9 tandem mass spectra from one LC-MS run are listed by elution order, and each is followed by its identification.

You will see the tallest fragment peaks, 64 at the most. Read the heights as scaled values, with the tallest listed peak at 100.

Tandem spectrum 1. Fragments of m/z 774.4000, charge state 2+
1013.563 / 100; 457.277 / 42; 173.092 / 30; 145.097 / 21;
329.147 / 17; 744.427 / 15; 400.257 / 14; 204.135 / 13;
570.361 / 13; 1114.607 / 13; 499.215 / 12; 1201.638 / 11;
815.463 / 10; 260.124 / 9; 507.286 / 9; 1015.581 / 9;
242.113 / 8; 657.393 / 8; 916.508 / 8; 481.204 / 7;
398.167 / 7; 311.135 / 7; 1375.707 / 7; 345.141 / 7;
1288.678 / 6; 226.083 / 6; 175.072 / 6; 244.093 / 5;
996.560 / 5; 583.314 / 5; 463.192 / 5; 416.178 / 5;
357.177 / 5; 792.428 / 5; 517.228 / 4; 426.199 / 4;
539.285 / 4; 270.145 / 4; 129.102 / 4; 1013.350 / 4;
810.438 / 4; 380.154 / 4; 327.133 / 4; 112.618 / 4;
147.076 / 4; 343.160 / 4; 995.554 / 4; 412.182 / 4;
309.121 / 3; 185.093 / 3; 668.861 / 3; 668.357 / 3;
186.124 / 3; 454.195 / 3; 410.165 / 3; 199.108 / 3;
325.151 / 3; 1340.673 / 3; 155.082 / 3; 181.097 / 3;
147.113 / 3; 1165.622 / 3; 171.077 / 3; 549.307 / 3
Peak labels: y1 at 147.11 | y2 at 204.14 | y4 at 400.26 | y5 at 457.28 | y6 at 570.36 | y7 at 657.39 | y8 at 744.43 | y9 at 815.46 | y10 at 916.51 | y11 at 1013.56 | y11++ at 507.29 | y12 at 1114.61 | y13 at 1201.64 | y14 at 1288.68 | y15 at 1375.71 | b2 at 173.09 | b3 at 260.12 | y1-H2O at 129.10 | y2-H2O at 186.12 | y11-H2O at 995.55 | b2-H2O at 155.08 | b3-H2O at 242.11 | b4-H2O at 329.15 | b5-H2O at 416.18 | b6-H2O at 517.23 | a2 at 145.10 | internal SS-CO at 147.08 | internal SS at 175.07 | internal TP-H2O at 181.10 | internal TP at 199.11 | internal PTA at 270.15 | internal PTAS at 357.18
Candidate: TASSSTPTASSIGPVGK, 99%
Modified residues: none
Share of listed intensity explained: 73%
Backbone bonds with an ion: 14 of 16
Order taken from the database: T1-A2, P14-V15

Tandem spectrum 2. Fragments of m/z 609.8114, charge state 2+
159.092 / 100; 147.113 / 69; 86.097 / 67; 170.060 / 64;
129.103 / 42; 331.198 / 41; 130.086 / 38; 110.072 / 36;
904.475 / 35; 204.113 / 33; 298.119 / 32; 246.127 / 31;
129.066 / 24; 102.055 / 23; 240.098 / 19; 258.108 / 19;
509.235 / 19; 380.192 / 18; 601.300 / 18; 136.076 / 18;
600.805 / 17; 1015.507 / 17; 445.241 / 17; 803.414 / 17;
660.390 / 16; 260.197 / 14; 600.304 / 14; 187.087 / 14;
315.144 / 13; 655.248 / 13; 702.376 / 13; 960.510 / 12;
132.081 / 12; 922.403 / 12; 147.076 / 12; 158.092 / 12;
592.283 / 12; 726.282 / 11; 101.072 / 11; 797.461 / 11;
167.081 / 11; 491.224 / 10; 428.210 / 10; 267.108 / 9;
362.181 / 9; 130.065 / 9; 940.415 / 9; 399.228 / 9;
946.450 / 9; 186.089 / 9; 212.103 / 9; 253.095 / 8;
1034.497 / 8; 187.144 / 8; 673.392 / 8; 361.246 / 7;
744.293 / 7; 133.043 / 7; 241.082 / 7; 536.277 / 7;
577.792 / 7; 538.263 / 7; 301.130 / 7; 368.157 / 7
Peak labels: y1 at 147.11 | y3 at 331.20 | y4 at 445.24 | y7 at 702.38 | y9 at 904.48 | b2 at 315.14 | y1-H2O at 129.10 | y1-NH3 at 130.09 | y4-NH3 at 428.21 | y10-NH3 at 1015.51 | b2-NH3 at 298.12 | p-H2O++ at 600.81 | p-NH3++ at 601.30 | internal NP at 212.10 | imm(L/I) at 86.10 | imm(Q) at 101.07 | imm(W) at 159.09
Candidate: WQTTGSINPSK, 99%
Modified residues: none
Share of listed intensity explained: 45%
Backbone bonds with an ion: 5 of 10
Order taken from the database: W1-Q2, G5-I7, P9-S10

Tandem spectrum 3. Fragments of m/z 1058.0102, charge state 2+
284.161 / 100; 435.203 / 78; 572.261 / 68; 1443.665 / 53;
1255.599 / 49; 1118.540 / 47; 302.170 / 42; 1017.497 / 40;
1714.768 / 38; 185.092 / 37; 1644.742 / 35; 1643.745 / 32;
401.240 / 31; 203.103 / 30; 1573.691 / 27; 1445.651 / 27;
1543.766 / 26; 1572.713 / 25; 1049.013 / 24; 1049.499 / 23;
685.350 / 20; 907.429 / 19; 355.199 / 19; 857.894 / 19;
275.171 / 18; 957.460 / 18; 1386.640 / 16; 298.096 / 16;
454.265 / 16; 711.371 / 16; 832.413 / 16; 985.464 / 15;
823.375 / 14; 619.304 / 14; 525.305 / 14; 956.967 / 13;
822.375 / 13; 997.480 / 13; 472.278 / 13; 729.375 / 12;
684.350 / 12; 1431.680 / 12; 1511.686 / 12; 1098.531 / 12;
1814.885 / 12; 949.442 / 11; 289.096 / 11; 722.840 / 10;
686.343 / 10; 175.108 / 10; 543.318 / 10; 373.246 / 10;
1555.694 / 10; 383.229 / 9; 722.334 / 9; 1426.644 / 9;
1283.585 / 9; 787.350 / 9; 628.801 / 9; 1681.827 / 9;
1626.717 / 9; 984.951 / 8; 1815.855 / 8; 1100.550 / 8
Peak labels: y3 at 275.17 | y4 at 435.20 | y5 at 572.26 | y6 at 685.35 | y7 at 832.41 | y9 at 1017.50 | y10 at 1118.54 | y11 at 1255.60 | y12 at 1386.64 | y13 at 1443.67 | y13++ at 722.33 | y14 at 1572.71 | y15 at 1643.75 | y15++ at 822.38 | y16 at 1714.77 | y16++ at 857.89 | y17++ at 907.43 | y18++ at 956.97 | b2 at 203.10 | b3 at 302.17 | b4 at 401.24 | b5 at 472.28 | b6 at 543.32 | b8 at 729.38 | b10 at 997.48 | b11 at 1098.53 | b15 at 1543.77 | b18++ at 949.44 | b19++ at 984.95 | y11-H2O++ at 619.30 | y13-NH3 at 1426.64 | y14-NH3 at 1555.69 | y15-NH3 at 1626.72 | b2-H2O at 185.09 | b3-H2O at 284.16 | b4-H2O at 383.23 | b5-H2O at 454.27 | b6-H2O at 525.31 | b8-H2O at 711.37 | a2 at 175.11 | a4 at 373.25 | p-H2O++ at 1049.01 | p-NH3++ at 1049.50 | internal C[+57.0215]GA at 289.10 | internal HC[+57.0215] at 298.10 | y13++ iso1 at 722.84 | y18++ iso1 at 957.46 | y15 iso1 at 1644.74
Candidate: TTVVAAEGMHTGQFIHC[+57.0215]GAK, 99%
Modified residues: carbamidomethylation on C17
Share of listed intensity explained: 85%
Backbone bonds with an ion: 17 of 19
Order taken from the database: G12-Q13

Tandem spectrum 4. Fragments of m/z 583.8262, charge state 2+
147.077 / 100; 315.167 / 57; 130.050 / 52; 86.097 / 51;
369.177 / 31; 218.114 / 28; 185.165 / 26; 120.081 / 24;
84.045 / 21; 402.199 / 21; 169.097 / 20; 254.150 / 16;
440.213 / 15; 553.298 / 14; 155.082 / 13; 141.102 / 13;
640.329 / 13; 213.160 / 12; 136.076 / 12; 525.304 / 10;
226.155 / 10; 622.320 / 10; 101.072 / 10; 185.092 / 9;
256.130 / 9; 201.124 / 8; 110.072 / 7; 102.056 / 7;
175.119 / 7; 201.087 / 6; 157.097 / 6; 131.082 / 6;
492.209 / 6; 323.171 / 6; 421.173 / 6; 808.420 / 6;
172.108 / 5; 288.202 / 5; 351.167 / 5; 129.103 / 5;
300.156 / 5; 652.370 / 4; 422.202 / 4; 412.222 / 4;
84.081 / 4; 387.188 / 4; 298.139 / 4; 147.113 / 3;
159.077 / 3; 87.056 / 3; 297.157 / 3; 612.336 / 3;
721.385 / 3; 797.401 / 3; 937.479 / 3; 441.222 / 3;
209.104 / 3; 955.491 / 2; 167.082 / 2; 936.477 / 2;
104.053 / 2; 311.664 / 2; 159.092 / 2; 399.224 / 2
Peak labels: y1 at 147.08 | y2 at 218.11 | y3 at 315.17 | y4 at 402.20 | b2 at 213.16 | b7 at 652.37 | y1-NH3 at 130.05 | y2-NH3 at 201.09 | y3-H2O at 297.16 | y3-NH3 at 298.14 | y10-H2O at 936.48 | a2 at 185.17 | internal GV-CO at 129.10 | internal PA-CO at 141.10 | internal PG at 155.08 | internal GV at 157.10 | internal SP-H2O at 167.08 | internal PA at 169.10 | internal SP at 185.09 | internal LS at 201.12 | internal PGV at 254.15 | internal SPA at 256.13 | internal DAL at 300.16 | internal PGVD at 369.18 | internal DALS at 387.19 | internal VDAL at 399.22 | internal PGVDA at 440.21 | internal PGVDAL at 553.30 | imm(Q-NH3) at 84.05 | imm(L/I) at 86.10 | imm(Q) at 101.07 | y10-H2O iso1 at 937.48
Candidate: VLPGVDALSPAQ, 99%
Modified residues: none
Share of listed intensity explained: 75%
Backbone bonds with an ion: 6 of 11
Order taken from the database: V1-L2, P3-A7

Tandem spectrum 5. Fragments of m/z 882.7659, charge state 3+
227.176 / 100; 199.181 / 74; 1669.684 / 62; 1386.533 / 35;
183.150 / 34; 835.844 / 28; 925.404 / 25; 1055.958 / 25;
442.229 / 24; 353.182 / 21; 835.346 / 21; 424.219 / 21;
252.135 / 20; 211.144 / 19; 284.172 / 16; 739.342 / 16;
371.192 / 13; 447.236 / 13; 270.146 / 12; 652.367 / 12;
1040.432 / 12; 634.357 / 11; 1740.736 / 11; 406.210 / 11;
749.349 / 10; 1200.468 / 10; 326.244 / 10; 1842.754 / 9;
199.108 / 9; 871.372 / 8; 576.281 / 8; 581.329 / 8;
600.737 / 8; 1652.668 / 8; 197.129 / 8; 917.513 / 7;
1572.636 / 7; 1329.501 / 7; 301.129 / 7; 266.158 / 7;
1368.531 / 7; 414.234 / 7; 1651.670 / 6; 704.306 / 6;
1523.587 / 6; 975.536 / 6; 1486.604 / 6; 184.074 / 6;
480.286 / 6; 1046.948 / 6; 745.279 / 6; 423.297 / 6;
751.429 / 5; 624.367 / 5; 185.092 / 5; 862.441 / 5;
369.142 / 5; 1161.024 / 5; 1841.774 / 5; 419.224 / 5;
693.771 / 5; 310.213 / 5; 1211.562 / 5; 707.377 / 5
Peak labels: y2 at 284.17 | y3 at 447.24 | y4 at 576.28 | y5 at 739.34 | y7 at 925.40 | y8 at 1040.43 | y9 at 1200.47 | y9++ at 600.74 | y10 at 1329.50 | y11 at 1386.53 | y11++ at 693.77 | y13 at 1572.64 | y14 at 1669.68 | y14++ at 835.35 | y15 at 1740.74 | y16 at 1841.77 | y19++ at 1055.96 | y21++ at 1161.02 | b2 at 227.18 | b3 at 326.24 | b4 at 423.30 | y11-H2O at 1368.53 | y14-H2O at 1651.67 | y14-NH3 at 1652.67 | y19-H2O++ at 1046.95 | a2 at 199.18 | internal PL-CO at 183.15 | internal PS at 185.09 | internal VP at 197.13 | internal PT at 199.11 | internal PL at 211.14 | internal PTA-H2O at 252.14 | internal PTA at 270.15 | internal YH at 301.13 | internal IVP at 310.21 | internal PTAT at 371.19 | internal PTATA at 442.23 | internal PLPTA at 480.29 | internal PLPTAT at 581.33 | y14++ iso1 at 835.84
Candidate: IIVPLPTATAPSVGEC[+57.0215]DGEYEYHK, 99%
Modified residues: carbamidomethylation on C16
Share of listed intensity explained: 78%
Backbone bonds with an ion: 17 of 23
Order taken from the database: P6-A8, S12-V13, G18-E19, H23-K24

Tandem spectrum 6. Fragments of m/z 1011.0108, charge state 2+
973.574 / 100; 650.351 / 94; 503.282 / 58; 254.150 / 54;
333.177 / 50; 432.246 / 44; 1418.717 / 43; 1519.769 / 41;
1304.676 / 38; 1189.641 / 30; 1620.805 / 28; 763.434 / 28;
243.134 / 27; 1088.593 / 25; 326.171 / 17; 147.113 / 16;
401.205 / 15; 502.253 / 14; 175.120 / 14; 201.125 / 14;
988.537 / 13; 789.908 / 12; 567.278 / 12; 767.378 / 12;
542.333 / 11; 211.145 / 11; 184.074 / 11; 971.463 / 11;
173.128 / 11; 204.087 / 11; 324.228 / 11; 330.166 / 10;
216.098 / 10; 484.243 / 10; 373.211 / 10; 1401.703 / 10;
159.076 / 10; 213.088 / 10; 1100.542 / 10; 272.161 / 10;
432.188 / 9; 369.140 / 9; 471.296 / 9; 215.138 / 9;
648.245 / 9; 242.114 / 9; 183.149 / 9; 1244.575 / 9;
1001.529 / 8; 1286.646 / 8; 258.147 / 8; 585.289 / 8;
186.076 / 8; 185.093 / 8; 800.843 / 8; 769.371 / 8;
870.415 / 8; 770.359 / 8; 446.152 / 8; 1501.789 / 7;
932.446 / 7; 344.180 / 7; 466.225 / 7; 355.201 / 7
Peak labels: y1 at 147.11 | y3 at 333.18 | y4 at 432.25 | y5 at 503.28 | y6 at 650.35 | y7 at 763.43 | y9 at 973.57 | y10 at 1088.59 | y11 at 1189.64 | y12 at 1304.68 | y13 at 1418.72 | y14 at 1519.77 | y15 at 1620.81 | b2 at 159.08 | b3 at 272.16 | b4 at 401.21 | b5 at 502.25 | y2-H2O at 258.15 | y13-NH3 at 1401.70 | b3-H2O at 254.15 | b5-H2O at 484.24 | b6-H2O at 585.29 | a4 at 373.21 | internal SL-CO at 173.13 | internal PL-CO at 183.15 | internal DP-CO at 185.09 | internal SL at 201.13 | internal PL at 211.15 | internal DP at 213.09 | internal LE-CO at 215.14 | internal TN at 216.10 | internal LE at 243.13 | internal PLI at 324.23 | internal DPL at 326.17 | internal SLE at 330.17 | internal LET at 344.18 | internal NDTD at 446.15 | internal PLIF at 471.30 | internal PLIFA at 542.33
Candidate: ASLETTNDTDPLIFAVGEK, 99%
Modified residues: none
Share of listed intensity explained: 80%
Backbone bonds with an ion: 15 of 18
Order taken from the database: A1-S2, P11-L12, G17-E18

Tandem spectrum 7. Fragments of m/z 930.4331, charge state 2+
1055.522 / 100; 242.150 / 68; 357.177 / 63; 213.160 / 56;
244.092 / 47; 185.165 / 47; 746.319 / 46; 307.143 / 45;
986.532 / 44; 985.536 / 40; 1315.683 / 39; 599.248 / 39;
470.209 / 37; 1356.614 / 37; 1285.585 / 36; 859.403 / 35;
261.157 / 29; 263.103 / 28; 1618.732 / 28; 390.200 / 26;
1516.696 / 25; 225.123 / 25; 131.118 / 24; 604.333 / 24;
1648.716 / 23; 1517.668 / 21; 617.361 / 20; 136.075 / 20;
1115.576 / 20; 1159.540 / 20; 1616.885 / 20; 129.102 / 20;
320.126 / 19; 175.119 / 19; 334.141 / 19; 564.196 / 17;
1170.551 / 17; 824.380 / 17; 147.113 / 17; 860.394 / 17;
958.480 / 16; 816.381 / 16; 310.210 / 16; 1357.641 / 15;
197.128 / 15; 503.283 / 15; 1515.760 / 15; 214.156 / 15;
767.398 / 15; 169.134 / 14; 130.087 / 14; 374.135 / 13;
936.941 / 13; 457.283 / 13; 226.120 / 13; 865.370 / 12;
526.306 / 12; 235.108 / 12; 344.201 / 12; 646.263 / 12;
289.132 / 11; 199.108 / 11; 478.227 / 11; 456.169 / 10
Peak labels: y1 at 147.11 | y2 at 307.14 | y3 at 470.21 | y4 at 599.25 | y5 at 746.32 | y6 at 859.40 | y8 at 1055.52 | y9 at 1170.55 | y10 at 1285.59 | y11 at 1356.61 | b2 at 242.15 | b3 at 357.18 | y1-H2O at 129.10 | y1-NH3 at 130.09 | y2-H2O at 289.13 | y14-NH3++ at 865.37 | b2-NH3 at 225.12 | a2 at 214.16 | internal PV-CO at 169.13 | internal VL-CO at 185.17 | internal PV at 197.13 | internal VL at 213.16 | internal DF-CO at 235.11 | internal QD at 244.09 | internal DF at 263.10 | internal PVL at 310.21 | internal DFA at 334.14 | internal LFE at 390.20 | internal PVLF at 457.28 | imm(Y) at 136.08
Candidate: IQDFADDPVLFEYC[+57.0215]K, 99%
Modified residues: carbamidomethylation on C14
Share of listed intensity explained: 59%
Backbone bonds with an ion: 12 of 14
Order taken from the database: I1-Q2, P8-V9

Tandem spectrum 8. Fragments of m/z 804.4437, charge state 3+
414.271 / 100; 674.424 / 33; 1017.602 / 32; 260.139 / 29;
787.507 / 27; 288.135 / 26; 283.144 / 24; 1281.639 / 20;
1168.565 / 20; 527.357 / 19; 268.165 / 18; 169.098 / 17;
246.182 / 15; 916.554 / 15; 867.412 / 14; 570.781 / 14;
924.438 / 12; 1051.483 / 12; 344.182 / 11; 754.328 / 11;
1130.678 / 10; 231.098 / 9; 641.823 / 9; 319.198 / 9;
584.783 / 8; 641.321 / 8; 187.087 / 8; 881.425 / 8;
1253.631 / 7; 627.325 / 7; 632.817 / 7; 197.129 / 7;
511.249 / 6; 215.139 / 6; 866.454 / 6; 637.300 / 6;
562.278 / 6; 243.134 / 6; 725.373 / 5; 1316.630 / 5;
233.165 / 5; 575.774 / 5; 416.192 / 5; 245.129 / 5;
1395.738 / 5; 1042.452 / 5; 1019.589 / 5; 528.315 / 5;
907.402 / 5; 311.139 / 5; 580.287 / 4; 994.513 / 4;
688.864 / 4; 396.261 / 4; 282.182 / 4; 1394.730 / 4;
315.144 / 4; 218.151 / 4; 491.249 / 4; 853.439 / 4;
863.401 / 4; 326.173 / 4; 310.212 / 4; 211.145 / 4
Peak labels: y2 at 246.18 | y4 at 414.27 | y5 at 527.36 | y6 at 674.42 | y7 at 787.51 | y8 at 916.55 | y9 at 1017.60 | y10 at 1130.68 | b2 at 288.14 | b3 at 416.19 | b6 at 754.33 | b7 at 867.41 | b8 at 924.44 | b9++ at 511.25 | b10 at 1168.57 | b10++ at 584.78 | b11 at 1281.64 | b11++ at 641.32 | b12 at 1394.73 | y4-H2O at 396.26 | b8-NH3 at 907.40 | b10-H2O++ at 575.77 | b11-NH3++ at 632.82 | b12-H2O++ at 688.86 | a2 at 260.14 | internal PA at 169.10 | internal LT-H2O at 197.13 | internal LP at 211.15 | internal LT at 215.14 | internal TE at 231.10 | internal EL at 243.13 | internal PF at 245.13 | internal LGP at 268.17 | internal LPA at 282.18 | internal WQ at 315.14 | internal LTE-H2O at 326.17 | internal LTE at 344.18 | internal TELF at 491.25 | b11++ iso1 at 641.82 | b12 iso1 at 1395.74
Candidate: TWQSNHLGPFLLTELFLPAVK, 99%
Modified residues: none
Share of listed intensity explained: 77%
Backbone bonds with an ion: 15 of 20
Order taken from the database: T1-W2, S4-H6, P18-A19, V20-K21

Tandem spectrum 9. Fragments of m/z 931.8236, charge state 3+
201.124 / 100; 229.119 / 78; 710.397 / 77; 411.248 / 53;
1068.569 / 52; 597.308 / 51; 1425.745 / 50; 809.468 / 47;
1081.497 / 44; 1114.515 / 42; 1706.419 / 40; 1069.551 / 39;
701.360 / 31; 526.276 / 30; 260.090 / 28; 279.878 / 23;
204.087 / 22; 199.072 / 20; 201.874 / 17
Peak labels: y3 at 411.25 | y4 at 526.28 | y5 at 597.31 | y6 at 710.40 | y7 at 809.47 | y9 at 1068.57 | b2 at 229.12 | a2 at 201.12
Candidate: DIMPLFTNPQLVNELC[+57.0215]VVIADHVR, 90%
Modified residues: carbamidomethylation on C16
Share of listed intensity explained: 58%
Backbone bonds with an ion: 7 of 23
Order taken from the database: D1-I2, M3-L15, C16-V17, H22-R24

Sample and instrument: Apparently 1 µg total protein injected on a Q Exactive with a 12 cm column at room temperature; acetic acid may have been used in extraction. Digested with trypsin. The experiment used HCD for fragmentation.